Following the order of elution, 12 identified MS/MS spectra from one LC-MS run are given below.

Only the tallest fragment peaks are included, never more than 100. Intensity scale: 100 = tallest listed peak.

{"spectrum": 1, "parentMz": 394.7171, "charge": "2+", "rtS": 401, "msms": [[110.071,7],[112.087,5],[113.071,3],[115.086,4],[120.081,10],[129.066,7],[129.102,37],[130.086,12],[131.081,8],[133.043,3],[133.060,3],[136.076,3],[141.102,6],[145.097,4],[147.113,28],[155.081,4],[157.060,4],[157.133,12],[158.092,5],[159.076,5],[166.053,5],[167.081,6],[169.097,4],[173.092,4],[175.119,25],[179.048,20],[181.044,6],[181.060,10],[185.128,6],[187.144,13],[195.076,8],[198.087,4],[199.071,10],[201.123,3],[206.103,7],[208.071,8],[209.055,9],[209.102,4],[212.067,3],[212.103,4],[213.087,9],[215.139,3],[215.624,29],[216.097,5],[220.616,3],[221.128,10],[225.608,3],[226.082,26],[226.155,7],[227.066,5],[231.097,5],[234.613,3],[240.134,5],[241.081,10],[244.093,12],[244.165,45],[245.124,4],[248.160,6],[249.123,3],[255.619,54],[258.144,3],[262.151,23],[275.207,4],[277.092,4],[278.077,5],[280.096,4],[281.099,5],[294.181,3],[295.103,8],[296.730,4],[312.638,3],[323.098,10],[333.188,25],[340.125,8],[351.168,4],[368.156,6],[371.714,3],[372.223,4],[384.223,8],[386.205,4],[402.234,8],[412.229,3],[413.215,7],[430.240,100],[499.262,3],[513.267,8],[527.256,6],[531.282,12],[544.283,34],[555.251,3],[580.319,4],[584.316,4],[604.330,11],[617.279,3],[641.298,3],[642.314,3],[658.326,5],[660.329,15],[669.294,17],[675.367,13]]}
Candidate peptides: {"KEQAQGK": "highly likely"}
Modifications: none
Precursor mass error: +1.1 ppm
Intensity explained: 12%
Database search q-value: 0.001
Protein match: Teneurin-3 (TENM3, A0A3Q1LVP8)
Observed mass: 787.420 Da
Fragment ions: y1 147.11, y5 531.28, y6 660.33, b2 258.14, b3 386.21, b6 642.31, y1-H2O 129.10, y1-NH3 130.09, b2-H2O 240.13

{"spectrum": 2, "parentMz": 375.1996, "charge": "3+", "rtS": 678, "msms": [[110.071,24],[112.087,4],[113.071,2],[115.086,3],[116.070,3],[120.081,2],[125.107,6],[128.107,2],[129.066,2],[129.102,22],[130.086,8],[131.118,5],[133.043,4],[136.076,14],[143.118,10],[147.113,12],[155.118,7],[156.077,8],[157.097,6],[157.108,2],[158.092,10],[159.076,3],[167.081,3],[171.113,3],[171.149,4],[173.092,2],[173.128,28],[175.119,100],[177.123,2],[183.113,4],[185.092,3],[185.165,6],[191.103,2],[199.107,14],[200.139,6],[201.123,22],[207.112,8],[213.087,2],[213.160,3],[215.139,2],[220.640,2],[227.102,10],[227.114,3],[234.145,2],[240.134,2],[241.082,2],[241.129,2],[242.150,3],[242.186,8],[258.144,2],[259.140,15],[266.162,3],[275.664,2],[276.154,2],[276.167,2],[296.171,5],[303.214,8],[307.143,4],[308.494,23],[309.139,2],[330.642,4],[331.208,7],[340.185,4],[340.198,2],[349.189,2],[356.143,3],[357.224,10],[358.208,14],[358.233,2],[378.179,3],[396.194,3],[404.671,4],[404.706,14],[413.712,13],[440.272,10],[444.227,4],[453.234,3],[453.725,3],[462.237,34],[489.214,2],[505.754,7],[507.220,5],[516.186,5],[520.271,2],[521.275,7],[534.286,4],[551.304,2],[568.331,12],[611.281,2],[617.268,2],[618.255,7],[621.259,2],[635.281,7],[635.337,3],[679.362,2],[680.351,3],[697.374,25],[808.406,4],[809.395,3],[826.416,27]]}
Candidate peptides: {"LSPEEQHKR": "almost certain"}
Modifications: none
Precursor mass error: -1.1 ppm
Intensity explained: 59%
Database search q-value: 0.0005
Protein match: Reticulocalbin-2 (RCN2, Q0VCQ9)
Observed mass: 1122.577 Da
Fragment ions: y1 175.12, y2 303.21, y3 440.27, y3++ 220.64, y4 568.33, y5 697.37, y5++ 349.19, y6 826.42, y6++ 413.71, y7++ 462.24, y7+++ 308.49, y8++ 505.75, b2 201.12, y1-H2O 157.11, y1-NH3 158.09, y4-NH3 551.30, y4-NH3++ 276.15, y5-H2O 679.36, y5-NH3 680.35, y5-H2O++ 340.19, y6-H2O 808.41, y6-NH3 809.40, y6-H2O++ 404.71, y7-H2O++ 453.23, y7-NH3++ 453.73, b2-H2O 183.11, a2 173.13, SP-CO internal 157.10, SP-H2O internal 167.08, SP internal 185.09, PE-CO internal 199.11, PE internal 227.10, HK internal 266.16, PEE internal 356.14, PEEQH internal 621.26, H immonium 110.07, R-NH3 immonium 112.09

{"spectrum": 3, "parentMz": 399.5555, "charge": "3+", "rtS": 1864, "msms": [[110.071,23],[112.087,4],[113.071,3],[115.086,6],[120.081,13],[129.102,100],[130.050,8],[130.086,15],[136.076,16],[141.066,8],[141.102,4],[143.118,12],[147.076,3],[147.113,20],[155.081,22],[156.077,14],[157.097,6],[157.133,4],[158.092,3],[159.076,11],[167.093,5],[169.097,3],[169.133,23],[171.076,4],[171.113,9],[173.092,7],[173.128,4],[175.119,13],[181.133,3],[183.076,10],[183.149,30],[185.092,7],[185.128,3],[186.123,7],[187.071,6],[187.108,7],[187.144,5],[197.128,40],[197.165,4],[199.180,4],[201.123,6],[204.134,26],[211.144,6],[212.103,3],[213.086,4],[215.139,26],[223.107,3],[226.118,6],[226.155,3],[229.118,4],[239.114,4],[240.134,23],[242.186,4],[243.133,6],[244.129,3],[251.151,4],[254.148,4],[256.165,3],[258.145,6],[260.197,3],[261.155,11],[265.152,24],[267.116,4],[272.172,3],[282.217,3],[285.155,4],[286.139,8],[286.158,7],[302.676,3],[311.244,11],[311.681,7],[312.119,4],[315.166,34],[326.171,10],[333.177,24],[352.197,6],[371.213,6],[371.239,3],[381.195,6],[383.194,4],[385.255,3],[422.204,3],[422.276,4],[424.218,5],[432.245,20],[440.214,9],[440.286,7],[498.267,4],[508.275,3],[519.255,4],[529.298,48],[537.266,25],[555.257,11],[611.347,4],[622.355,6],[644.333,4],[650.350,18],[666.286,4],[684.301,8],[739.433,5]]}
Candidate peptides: {"EAEKPIPVEGK": "almost certain"}
Modifications: none
Precursor mass error: -0.2 ppm
Intensity explained: 42%
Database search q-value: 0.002
Protein match: Reticulon (RTN1, E1BP30)
Observed mass: 1195.645 Da
Fragment ions: y1 147.11, y2 204.13, y3 333.18, y3++ 167.09, y4 432.25, y5 529.30, y5++ 265.15, y7 739.43, y1-H2O 129.10, y1-NH3 130.09, y2-H2O 186.12, y2-NH3 187.11, y3-H2O 315.17, b2-H2O 183.08, b3-H2O 312.12, b4-H2O 440.21, b5-H2O 537.27, b6-H2O 650.35, b6-NH3++ 326.17, a2 173.09, VEG internal 286.14, PVEG internal 383.19

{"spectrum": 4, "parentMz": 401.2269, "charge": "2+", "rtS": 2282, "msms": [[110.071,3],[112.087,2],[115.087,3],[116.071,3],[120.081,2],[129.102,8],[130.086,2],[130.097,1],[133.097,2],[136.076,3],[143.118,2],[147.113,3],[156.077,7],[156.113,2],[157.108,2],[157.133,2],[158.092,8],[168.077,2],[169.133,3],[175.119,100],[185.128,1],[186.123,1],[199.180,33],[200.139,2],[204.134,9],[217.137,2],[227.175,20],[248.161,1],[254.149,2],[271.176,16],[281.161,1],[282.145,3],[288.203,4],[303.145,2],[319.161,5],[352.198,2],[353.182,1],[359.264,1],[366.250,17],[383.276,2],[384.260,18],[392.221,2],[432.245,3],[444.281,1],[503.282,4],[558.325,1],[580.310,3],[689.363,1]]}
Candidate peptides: {"QGLALDGK": "almost certain"}
Modifications: none
Precursor mass error: +0.0 ppm
Intensity explained: 23%
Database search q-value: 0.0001
Protein match: Arrestin-C (ARR3, Q9N0H5)
Observed mass: 800.439 Da
Fragment ions: y1 147.11, y2 204.13, y3 319.16, y4 432.25, y5 503.28, y1-H2O 129.10, y1-NH3 130.09, y2-H2O 186.12, b2-H2O 168.08, b3-H2O 281.16, b3-NH3 282.15, b4-H2O 352.20, b4-NH3 353.18, b6-H2O 580.31, a2 158.09, a3 271.18, prec-H2O++ 392.22

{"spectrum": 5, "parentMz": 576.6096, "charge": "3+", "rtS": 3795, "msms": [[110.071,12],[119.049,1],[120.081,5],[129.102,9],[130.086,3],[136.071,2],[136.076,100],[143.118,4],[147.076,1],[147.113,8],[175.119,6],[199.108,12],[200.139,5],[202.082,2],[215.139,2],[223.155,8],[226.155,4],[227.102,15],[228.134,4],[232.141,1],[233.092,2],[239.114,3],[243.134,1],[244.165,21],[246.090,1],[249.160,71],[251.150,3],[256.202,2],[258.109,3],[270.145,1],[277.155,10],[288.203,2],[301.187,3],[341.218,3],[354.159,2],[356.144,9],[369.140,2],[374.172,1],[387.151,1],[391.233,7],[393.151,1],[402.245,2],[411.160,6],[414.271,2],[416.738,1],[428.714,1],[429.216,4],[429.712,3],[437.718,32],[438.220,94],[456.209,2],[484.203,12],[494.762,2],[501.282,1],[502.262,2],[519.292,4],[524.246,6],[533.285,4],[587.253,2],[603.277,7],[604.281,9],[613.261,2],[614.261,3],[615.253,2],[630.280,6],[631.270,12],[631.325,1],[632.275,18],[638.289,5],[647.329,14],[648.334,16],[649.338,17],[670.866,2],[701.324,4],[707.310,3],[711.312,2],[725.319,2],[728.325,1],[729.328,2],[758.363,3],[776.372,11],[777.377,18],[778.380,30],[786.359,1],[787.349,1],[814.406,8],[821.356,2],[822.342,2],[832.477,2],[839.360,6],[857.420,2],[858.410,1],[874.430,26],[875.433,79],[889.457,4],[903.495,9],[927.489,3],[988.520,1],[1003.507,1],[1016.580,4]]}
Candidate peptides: {"HTGDINSNLENMNIR": "highly likely"}
Modifications: none
Precursor mass error: +0.7 ppm
Intensity explained: 11%
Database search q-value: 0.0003
Observed mass: 1726.807 Da
Fragment ions: y1 175.12, y2 288.20, y3 402.25, y4 533.29, y5 647.33, y6 776.37, y7 889.46, y8 1003.51, b2 239.11, b4 411.16, b5 524.25, b6 638.29, b7 725.32, b8 839.36, y6-H2O 758.36, b4-H2O 393.15, b7-H2O 707.31, b7-H2O++ 354.16, b8-H2O 821.36, b8-NH3 822.34, H immonium 110.07
Probably mixed in: HIFENVIGPK (2+), giving y1 147.11, y2 244.17, b2 251.15, y3 301.19, y4 414.27, y8 903.50, y9 1016.58

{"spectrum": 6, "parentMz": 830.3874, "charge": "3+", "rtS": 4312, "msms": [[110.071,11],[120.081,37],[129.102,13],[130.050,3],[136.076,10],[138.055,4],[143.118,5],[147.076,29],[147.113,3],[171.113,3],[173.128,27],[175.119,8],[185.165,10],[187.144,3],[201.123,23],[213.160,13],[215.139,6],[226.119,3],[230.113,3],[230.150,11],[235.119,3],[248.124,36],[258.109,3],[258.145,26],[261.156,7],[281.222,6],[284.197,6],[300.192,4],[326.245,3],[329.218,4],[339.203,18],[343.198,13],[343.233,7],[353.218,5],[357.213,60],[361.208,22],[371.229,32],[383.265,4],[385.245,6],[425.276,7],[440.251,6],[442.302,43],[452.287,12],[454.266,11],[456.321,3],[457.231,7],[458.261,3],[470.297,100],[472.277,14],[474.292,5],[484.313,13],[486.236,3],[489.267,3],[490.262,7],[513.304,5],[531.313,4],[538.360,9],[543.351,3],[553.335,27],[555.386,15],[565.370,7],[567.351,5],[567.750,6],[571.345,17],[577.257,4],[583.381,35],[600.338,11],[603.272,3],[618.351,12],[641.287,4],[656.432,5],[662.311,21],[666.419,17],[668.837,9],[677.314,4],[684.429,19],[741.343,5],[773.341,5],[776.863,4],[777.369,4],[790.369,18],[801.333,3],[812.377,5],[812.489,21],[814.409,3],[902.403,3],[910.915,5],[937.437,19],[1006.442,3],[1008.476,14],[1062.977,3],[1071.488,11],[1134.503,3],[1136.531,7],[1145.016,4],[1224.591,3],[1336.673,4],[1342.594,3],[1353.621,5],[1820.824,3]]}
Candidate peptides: {"SLFPSHPHSAYEQAFQGDESVR": "almost certain"}
Modifications: none
Precursor mass error: -0.2 ppm
Intensity explained: 23%
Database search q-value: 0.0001
Protein match: Prolow-density lipoprotein receptor-related protein 1 (LRP1, E1BGJ0)
Observed mass: 2488.140 Da
Fragment ions: y1 175.12, y4 490.26, y6 662.31, y7 790.37, y8 937.44, y9 1008.48, y10 1136.53, y16 1820.82, y16++ 910.92, y19++ 1071.49, y20++ 1145.02, b2 201.12, b11 1224.59, b12 1353.62, b12++ 677.31, b13++ 741.34, b14++ 776.86, y7-NH3 773.34, y16-NH3++ 902.40, y19-NH3++ 1062.98, a2 173.13, H immonium 110.07, F immonium 120.08, Y immonium 136.08, b14++ 13C 777.37

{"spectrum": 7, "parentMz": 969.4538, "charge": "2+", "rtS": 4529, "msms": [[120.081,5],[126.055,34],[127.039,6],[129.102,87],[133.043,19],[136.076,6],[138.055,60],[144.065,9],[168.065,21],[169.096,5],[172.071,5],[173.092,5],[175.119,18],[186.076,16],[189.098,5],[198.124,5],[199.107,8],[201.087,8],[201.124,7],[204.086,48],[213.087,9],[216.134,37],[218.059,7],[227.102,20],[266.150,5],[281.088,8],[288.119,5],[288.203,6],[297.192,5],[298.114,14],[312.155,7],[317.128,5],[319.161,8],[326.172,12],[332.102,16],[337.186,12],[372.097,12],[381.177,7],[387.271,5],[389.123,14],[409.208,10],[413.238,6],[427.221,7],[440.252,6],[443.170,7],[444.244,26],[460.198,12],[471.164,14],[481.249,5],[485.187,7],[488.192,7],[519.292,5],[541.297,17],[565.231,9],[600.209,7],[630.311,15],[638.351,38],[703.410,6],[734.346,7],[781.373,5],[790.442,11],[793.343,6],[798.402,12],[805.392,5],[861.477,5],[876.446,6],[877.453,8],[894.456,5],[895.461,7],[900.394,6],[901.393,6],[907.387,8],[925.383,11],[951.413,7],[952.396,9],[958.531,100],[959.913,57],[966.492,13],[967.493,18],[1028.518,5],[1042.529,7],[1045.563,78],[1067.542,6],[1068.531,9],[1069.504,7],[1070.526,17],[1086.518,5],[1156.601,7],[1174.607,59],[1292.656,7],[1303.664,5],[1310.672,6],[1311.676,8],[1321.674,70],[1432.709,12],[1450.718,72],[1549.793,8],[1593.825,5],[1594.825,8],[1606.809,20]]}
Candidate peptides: {"NGC[+57.0215]GVEFESPASSTQVLR": "almost certain"}
Modifications: carbamidomethylation on C3
Precursor mass error: -1.0 ppm
Intensity explained: 39%
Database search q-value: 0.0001
Observed mass: 1936.893 Da
Fragment ions: y1 175.12, y2 288.20, y3 387.27, y6 703.41, y7 790.44, y8 861.48, y9 958.53, y10 1045.56, y11 1174.61, y12 1321.67, y13 1450.72, y14 1549.79, y15 1606.81, b2 172.07, b3 332.10, b4 389.12, b5 488.19, y11-H2O 1156.60, y12-H2O 1303.66, y13-H2O 1432.71, b4-NH3 372.10, b5-NH3 471.16, b6-NH3 600.21, a5 460.20, C[+57.0215]GV internal 317.13, F immonium 120.08, C(cam) immonium 133.04

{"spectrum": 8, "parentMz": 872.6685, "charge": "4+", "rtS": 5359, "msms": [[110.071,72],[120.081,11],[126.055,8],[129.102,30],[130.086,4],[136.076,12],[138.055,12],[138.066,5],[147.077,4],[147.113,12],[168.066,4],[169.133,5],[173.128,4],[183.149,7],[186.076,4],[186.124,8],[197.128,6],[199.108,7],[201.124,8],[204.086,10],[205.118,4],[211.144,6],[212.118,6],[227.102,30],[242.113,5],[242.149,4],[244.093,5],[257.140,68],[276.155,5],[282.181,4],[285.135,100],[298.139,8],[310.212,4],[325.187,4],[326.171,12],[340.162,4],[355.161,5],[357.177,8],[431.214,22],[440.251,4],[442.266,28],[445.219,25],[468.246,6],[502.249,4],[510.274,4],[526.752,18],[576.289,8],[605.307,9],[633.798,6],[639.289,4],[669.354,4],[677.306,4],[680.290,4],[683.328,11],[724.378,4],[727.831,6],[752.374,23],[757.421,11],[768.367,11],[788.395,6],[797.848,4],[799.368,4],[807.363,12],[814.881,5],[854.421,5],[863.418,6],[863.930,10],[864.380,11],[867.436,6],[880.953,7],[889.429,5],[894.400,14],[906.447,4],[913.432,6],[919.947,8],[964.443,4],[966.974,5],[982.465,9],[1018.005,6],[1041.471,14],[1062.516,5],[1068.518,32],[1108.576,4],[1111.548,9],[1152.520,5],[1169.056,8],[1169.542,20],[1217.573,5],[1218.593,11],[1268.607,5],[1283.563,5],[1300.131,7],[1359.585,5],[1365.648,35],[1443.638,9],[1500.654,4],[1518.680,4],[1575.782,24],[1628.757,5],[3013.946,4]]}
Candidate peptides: {"HFPEAGIHYVDSTTGDGKPLPVQFSGNC[+57.0215]SLEK": "almost certain"}
Modifications: carbamidomethylation on C28
Precursor mass error: -1.9 ppm
Intensity explained: 71%
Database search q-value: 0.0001
Protein match: NADH dehydrogenase [ubiquinone] 1 alpha subcomplex subunit 10, mitochondrial (NDUFA10, P34942)
Observed mass: 3486.645 Da
Fragment ions: y1 147.11, y2 276.16, y7 807.36, y8 894.40, y9 1041.47, y10 1169.54, y11 1268.61, y12 1365.65, y12++ 683.33, y14 1575.78, y14++ 788.40, y16++ 880.95, y18++ 966.97, y21++ 1111.55, y22++ 1169.06, y23++ 1218.59, y24++ 1300.13, y30+++ 1068.52, b2 285.14, b6 639.29, b7 752.37, b8 889.43, b8++ 445.22, b9++ 526.75, b10++ 576.29, b11++ 633.80, b12++ 677.31, b13++ 727.83, b16++ 864.38, b26+++ 913.43, y1-H2O 129.10, y1-NH3 130.09, a2 257.14, a7 724.38, PV-CO internal 169.13, SL-CO internal 173.13, PL-CO internal 183.15, GK internal 186.12, PV internal 197.13, PE-CO internal 199.11, SL internal 201.12, PL internal 211.14, PE internal 227.10, AGI internal 242.15, PEA internal 298.14, LPV internal 310.21, PVQ internal 325.19, PEAG internal 355.16, PEAGI internal 468.25, PEAGIH internal 605.31, H immonium 110.07, F immonium 120.08, Y immonium 136.08

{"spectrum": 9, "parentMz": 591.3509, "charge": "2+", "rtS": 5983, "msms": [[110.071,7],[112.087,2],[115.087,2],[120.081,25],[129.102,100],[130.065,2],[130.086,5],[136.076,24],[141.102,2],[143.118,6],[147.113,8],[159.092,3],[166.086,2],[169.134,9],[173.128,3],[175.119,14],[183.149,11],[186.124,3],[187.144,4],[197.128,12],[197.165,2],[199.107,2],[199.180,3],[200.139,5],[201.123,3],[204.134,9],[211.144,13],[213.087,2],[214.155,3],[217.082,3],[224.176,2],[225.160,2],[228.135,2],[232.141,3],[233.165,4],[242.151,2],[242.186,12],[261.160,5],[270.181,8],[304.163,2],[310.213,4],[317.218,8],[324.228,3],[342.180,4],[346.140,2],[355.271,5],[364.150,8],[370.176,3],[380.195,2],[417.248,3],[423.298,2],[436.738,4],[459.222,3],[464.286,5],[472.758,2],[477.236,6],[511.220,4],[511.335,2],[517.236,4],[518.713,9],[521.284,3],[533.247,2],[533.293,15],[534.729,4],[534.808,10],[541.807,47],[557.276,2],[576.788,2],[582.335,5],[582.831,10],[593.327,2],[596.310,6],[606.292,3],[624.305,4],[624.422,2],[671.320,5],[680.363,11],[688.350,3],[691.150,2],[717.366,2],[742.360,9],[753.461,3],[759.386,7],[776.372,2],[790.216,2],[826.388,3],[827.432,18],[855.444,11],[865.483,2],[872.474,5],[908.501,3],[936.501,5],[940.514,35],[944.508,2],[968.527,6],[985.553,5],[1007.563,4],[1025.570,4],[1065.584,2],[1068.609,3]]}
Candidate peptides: {"IKLFSEFLGK": "almost certain"}
Modifications: none
Precursor mass error: +1.4 ppm
Intensity explained: 43%
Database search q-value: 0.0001
Observed mass: 1180.687 Da
Fragment ions: y1 147.11, y2 204.13, y3 317.22, y4 464.29, y5 593.33, y6 680.36, y7 827.43, y8 940.51, y9 1068.61, y9++ 534.81, b2 242.19, b3 355.27, b7 865.48, y1-H2O 129.10, y1-NH3 130.09, y2-H2O 186.12, b2-H2O 224.18, b2-NH3 225.16, prec-NH3++ 582.83, FSE-H2O internal 346.14, FSE internal 364.15, LFSE internal 477.24, FSEF internal 511.22, F immonium 120.08

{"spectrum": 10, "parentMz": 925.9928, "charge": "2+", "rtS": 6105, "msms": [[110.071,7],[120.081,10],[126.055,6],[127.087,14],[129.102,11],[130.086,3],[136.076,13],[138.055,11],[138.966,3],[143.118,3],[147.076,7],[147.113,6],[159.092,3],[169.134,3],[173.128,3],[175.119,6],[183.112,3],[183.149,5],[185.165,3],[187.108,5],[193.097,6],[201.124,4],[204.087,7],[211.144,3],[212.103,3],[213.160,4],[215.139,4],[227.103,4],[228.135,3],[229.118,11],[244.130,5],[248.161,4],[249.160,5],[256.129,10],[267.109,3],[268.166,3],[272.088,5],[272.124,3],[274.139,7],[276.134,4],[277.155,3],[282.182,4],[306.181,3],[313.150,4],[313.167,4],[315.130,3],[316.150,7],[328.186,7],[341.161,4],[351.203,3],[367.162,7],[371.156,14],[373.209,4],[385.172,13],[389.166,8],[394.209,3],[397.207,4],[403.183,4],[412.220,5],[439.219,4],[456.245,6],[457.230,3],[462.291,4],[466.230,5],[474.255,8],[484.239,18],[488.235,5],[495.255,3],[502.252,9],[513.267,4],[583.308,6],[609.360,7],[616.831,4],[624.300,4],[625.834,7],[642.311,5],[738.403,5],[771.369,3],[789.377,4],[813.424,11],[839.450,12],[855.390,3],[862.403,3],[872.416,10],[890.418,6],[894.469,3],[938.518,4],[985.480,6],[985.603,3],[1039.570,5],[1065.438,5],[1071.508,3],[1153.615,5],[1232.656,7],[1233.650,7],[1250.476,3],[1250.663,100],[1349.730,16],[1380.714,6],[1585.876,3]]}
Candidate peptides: {"LDSSVVPNTVTEFTITK": "almost certain"}
Modifications: none
Precursor mass error: +2.0 ppm
Intensity explained: 53%
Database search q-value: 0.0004
Protein match: Tenascin-R (TNR, E1BKN2)
Observed mass: 1849.971 Da
Fragment ions: y1 147.11, y2 248.16, y4 462.29, y5 609.36, y6 738.40, y7 839.45, y8 938.52, y9 1039.57, y10 1153.62, y11 1250.66, y11++ 625.83, y12 1349.73, b2 229.12, b3 316.15, b4 403.18, b5 502.25, y1-H2O 129.10, y1-NH3 130.09, y11-H2O 1232.66, y11-H2O++ 616.83, b4-H2O 385.17, b5-H2O 484.24, b6-H2O 583.31, a2 201.12, a5 474.26, SV internal 187.11, PN internal 212.10, TI internal 215.14, SSV-H2O internal 256.13, SSV internal 274.14, PNT internal 313.15, SSVV internal 373.21, DSSV internal 389.17, VPNT internal 412.22, PNTVT internal 513.27, PNTVTE internal 642.31, F immonium 120.08, y11-H2O 13C 1233.65

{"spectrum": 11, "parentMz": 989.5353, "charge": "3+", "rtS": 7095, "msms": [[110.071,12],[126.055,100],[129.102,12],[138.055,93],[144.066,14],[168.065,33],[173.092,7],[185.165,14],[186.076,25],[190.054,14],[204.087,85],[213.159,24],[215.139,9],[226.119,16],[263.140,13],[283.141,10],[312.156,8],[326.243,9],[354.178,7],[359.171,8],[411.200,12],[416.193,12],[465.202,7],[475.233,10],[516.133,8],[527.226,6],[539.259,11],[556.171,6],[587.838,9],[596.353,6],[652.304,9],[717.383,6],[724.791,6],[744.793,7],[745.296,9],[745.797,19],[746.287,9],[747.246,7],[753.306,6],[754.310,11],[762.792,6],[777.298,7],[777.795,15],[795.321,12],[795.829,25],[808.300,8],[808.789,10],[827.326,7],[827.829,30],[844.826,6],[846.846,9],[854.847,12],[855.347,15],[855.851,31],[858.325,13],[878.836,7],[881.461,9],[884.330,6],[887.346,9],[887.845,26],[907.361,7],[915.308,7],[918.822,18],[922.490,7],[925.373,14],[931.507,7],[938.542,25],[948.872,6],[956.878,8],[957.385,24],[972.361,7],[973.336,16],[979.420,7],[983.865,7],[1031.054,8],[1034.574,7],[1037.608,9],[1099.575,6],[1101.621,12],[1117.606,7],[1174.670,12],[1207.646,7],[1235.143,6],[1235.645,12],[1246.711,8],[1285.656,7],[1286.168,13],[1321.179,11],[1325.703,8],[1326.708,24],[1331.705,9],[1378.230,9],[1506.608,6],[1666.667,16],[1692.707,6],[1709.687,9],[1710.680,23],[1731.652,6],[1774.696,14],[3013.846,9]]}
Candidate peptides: {"VLLATGDVHSQVIC[+57.0215]EVAHVTLQGGPPLR": "highly likely"}
Modifications: carbamidomethylation on C14
Precursor mass error: +1.1 ppm
Intensity explained: 15%
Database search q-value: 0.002
Protein match: Tyrosine-protein phosphatase non-receptor type substrate 1 (SIRPA, O46631)
Observed mass: 2965.584 Da
Fragment ions: y6 596.35, y9 938.54, y10 1037.61, y11 1174.67, y11++ 587.84, y19++ 1031.05, y20++ 1099.58, y23++ 1235.14, y24++ 1285.66, y25++ 1321.18, y26+++ 918.82, b2 213.16, b3 326.24, a2 185.17, prec-NH3+++ 983.87, H immonium 110.07, y23++ 13C 1235.65, y24++ 13C 1286.17

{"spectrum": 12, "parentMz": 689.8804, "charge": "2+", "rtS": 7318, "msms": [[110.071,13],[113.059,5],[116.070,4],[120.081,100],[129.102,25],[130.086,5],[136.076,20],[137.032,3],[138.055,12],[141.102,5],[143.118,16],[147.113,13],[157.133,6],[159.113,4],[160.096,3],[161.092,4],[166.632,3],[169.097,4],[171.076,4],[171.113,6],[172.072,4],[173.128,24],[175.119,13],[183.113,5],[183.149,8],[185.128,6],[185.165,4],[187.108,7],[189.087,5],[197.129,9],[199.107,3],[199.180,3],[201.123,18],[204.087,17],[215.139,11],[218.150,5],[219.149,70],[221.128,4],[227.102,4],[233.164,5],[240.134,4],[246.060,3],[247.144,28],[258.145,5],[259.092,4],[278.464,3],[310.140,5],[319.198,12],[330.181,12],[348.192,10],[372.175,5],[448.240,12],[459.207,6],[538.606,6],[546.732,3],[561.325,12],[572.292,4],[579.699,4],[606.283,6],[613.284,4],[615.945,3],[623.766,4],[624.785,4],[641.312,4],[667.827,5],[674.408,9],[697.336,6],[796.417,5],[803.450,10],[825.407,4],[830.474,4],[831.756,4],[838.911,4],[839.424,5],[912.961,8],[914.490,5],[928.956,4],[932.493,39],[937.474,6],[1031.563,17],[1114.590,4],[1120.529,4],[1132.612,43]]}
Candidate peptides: {"FVTVEELLETAK": "almost certain"}
Modifications: none
Precursor mass error: +5.1 ppm
Intensity explained: 56%
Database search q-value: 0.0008
Protein match: T-complex 11 like 1 (TCP11L1, A0A3Q1LT06)
Observed mass: 1377.746 Da
Fragment ions: y1 147.11, y2 218.15, y3 319.20, y4 448.24, y5 561.33, y6 674.41, y7 803.45, y8 932.49, y9 1031.56, y10 1132.61, b2 247.14, b3 348.19, y1-H2O 129.10, y1-NH3 130.09, y2-NH3 201.12, y8-H2O 914.49, y10-H2O 1114.59, b3-H2O 330.18, a2 219.15, EE internal 259.09, EEL internal 372.18, TVEE internal 459.21, F immonium 120.08

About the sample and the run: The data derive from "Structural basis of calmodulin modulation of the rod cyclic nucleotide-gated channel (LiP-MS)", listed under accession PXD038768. The material is from Bos taurus. Limited proteolysis coupled to mass spectrometry (LiP-MS) was used to map structural changes in the rod cyclic nucleotide-gated channel when it binds calmodulin, directly in native bovine rod outer segment membranes. Membrane suspensions were incubated with increasing amounts of calmodulin (0-3 ug) and briefly digested with proteinase K (LiP), or mock-treated with water as trypsin-only controls, in quadruplicates. Rod outer segments in LiP buffer, calmodulin titration, 5 min proteinase K or water, boiled, deoxycholate, TCEP/iodoacetamide, trypsin/Lys-C, C18 cleanup; Easy-nLC 1200 C18 120 min gradient, Orbitrap Exploris 480, 41-window DIA; pooled DDA for library. Sample conditions: material: rod outer segment membranes. Proteins were cut into peptides with trypsin. MS2 spectra: HCD, acquired on Orbitrap Exploris 480.